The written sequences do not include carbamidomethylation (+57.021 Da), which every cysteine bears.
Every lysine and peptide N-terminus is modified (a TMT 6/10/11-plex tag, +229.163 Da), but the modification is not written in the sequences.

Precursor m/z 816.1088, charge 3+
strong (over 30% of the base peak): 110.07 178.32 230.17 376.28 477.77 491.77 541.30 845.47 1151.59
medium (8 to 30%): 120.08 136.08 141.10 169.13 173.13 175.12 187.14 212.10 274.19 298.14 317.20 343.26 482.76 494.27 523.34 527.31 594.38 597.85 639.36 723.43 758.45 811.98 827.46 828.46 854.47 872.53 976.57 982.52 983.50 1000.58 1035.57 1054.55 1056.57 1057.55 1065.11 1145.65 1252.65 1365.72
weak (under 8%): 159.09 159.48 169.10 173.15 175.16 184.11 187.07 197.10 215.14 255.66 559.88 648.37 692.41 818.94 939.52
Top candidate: LPNFGSHVLTPAEMEAFK, secure, 99%
Intensity explained: 65%
Backbone bonds with an ion: 14 of 17
Organism: Homo sapiens
Measured neutral mass: 2445.305 Da
Assigned peaks:
110.07  imm. H
120.08  imm. F
141.10  int. PA-CO
169.10  int. PA
184.11  int. PN-CO
187.14  int. LT-CO
212.10  int. PN
215.14  int. LT
230.17  whole tag
298.14  int. PAE
343.26  b1
376.28  y1
482.76  b7-H2O^2
491.77  b7^2
523.34  y2
541.30  b8^2
594.38  y3
597.85  b9^2
639.36  b10-H2O^2
648.37  b10^2
723.43  y4
758.45  b5
827.46  b6-H2O
828.46  b6-NH3
845.47  b6
854.47  y5
982.52  b7
983.50  y6
1054.55  y7
1151.59  y8
1252.65  y9
1365.72  y10

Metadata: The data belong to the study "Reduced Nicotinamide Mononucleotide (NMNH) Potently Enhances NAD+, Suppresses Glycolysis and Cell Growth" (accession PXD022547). organism=Homo sapiens. The sample: material: cultured cells. The digesting enzyme was trypsin. How were the spectra acquired? On Orbitrap Fusion Lumos, using HCD.